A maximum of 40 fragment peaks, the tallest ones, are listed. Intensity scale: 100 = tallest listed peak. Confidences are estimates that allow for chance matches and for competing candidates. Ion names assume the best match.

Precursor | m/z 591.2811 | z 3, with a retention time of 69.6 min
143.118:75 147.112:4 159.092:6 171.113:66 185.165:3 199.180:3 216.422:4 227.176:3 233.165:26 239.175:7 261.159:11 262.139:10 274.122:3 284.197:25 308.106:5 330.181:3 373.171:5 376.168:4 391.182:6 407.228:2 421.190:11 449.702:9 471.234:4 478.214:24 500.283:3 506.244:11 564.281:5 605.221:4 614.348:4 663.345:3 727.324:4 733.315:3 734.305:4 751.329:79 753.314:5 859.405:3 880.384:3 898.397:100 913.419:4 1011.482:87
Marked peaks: 143.118 -> a2, 159.092 -> W immonium, 171.113 -> b2, 471.234 -> b4, 500.283 -> y4-CH4SO, 564.281 -> y4, 663.345 -> y5-CH4SO, 859.405 -> b7, 913.419 -> y6
Top candidate: VAHYPYQWYLM(ox)ER [90%]
PTMs: oxidation on M11
Calculated monoisotopic mass: 1770.8188 Da
Mass error: +1.5 ppm
Share of listed intensity explained: 26%
Backbone bonds with an ion: 4 of 12
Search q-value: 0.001
From protein: NADH dehydrogenase [ubiquinone] 1 alpha subcomplex subunit 1 (NDUFA1, Q02377)
Residues: 38-50
Species: Bos taurus
Stretches of unproven order: V1-A2, H3-Y4, P5-Q7, W8-Y9, L10-R13
Likely co-fragmented peptide: AVLFC(cam)LSEDK, 2+, precursor 591.30. Ions: 147.112 -> y1, 262.139 -> y2, 284.197 -> b3, 391.182 -> y3, 478.214 -> y4, 751.329 -> y6, 898.397 -> y7, 1011.482 -> y8

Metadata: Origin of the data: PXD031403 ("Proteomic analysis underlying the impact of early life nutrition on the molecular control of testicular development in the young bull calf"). The sample was obtained from Bos taurus. Conditions of this sample: material: testes parenchyma. Proteolytic enzyme: trypsin. Acquisition: HCD on Q Exactive.